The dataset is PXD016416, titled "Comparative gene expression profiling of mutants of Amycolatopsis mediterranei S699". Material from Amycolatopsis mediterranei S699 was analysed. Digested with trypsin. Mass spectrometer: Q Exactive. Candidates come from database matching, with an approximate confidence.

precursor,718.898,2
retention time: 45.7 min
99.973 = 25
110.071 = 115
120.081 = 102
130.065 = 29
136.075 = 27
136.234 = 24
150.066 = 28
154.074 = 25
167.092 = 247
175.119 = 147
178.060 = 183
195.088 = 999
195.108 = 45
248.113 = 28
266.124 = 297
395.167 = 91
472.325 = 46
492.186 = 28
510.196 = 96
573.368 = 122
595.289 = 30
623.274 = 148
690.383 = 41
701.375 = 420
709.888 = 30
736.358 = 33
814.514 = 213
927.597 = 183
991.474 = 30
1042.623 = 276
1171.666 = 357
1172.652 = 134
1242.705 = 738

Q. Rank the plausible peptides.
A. GHAEDLLQTALLR (secure, 99%)

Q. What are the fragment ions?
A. 110.07 is imm. H, 167.09 is a2, 175.12 is y1, 195.09 is b2, 248.11 is b3-18, 266.12 is b3, 395.17 is b4, 472.33 is y4, 492.19 is b5-18, 510.20 is b5, 573.37 is y5, 623.27 is b6, 690.38 is y12^2+, 709.89 is precursor-18^2+, 736.36 is b7, 814.51 is y7, 927.60 is y8, 1042.62 is y9, 1171.67 is y10, 1242.71 is y11